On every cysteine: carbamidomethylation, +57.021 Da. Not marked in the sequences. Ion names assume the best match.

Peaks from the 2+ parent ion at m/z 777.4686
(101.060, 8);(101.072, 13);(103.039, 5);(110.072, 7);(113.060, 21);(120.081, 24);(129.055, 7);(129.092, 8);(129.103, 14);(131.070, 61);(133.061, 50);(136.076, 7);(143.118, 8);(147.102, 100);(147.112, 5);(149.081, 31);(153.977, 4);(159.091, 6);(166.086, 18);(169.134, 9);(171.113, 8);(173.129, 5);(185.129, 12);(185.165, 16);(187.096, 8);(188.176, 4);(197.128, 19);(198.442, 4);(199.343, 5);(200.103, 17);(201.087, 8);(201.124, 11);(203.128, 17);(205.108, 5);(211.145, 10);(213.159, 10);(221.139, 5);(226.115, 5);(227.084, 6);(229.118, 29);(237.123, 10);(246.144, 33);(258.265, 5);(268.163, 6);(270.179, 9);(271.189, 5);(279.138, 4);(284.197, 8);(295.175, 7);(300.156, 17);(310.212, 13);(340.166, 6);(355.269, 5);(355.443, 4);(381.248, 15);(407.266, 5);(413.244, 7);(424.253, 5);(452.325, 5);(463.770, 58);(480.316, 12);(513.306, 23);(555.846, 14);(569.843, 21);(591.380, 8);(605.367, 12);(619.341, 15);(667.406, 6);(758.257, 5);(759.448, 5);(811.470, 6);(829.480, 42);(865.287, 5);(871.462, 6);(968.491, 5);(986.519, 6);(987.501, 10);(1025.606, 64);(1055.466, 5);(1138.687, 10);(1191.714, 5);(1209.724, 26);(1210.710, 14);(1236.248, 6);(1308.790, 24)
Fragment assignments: y(1) (133.061), y(2) (246.144), b(5) (619.341), b(7) (829.480), b(8)(2+) (463.770), b(9) (1025.606), b(9)(2+) (513.306), b(10) (1138.687), b(10)(2+) (569.843), b(11) (1209.724), b(11)(2+) (605.367), b(12) (1308.790), y(2)-NH3 (229.118), b(7)-H2O (811.470), b(11)-H2O (1191.714), int(VIA) (284.197), int(LPV) (310.212), int(PVIA) (381.248), int(PLPV) (407.266), int(PVIAV) (480.316), imm(F) (120.081)
Candidate sequences:
#1 KIETFPLPVIAVIN | 99%
Backbone bonds with an ion: 8 of 13
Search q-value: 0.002
Residues whose order the peaks leave open: K1-F5, P6-L7

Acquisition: Digestion protease: trypsin. Data were collected with HCD fragmentation on Q Exactive HF.